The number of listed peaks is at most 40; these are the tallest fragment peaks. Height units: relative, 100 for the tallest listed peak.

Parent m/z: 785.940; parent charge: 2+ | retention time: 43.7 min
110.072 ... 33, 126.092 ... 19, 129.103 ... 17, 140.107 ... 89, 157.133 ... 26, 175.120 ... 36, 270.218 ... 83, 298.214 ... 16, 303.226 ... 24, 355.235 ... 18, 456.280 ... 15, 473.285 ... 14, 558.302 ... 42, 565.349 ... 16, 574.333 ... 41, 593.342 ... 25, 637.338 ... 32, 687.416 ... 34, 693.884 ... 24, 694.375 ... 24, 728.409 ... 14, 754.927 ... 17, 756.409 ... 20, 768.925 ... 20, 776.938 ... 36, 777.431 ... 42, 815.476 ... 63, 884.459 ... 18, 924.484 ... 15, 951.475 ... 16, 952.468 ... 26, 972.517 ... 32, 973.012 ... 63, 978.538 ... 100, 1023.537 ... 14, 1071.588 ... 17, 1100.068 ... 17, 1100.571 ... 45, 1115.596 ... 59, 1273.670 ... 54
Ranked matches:
  K[Propionyl]LGTHYQITK[Propionyl]NR, 85%
PTMs: propionylation on K1 and propionylation on K10
Elemental formula: C70H115N21O20
Share of listed intensity explained: 66%
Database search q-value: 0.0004
From protein: Protein O-glucosyltransferase 1 (POGLUT1, Q8NBL1)
Location: 84-95
Residues the ladder does not order: K10-N11
Fragment matches: y7 978.538 | a2 270.218 | y6 815.476 | y8 1115.596 | y10 1273.670 | y8²⁺ 558.302 | precursor-NH3²⁺ 777.431 | y4 574.333 | precursor-H2O²⁺ 776.938 | y1 175.120 | y5 687.416 | H immonium 110.072 | y10²⁺ 637.338 | a1 157.133 | b5 593.342 | y11²⁺ 693.884 | b6 756.409 | b3 355.235 | b7 884.459 | b2 298.214 | a5 565.349 | b4 456.280 | y3 473.285 | a6 728.409

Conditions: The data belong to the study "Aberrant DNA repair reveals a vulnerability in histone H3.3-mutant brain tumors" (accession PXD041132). The sample analysed here came from Homo sapiens. Sample conditions: strain: U2OS; material: cells (histone gel bands from total extract). enzyme=trypsin. Instrument: Q Exactive HF; fragmentation: HCD.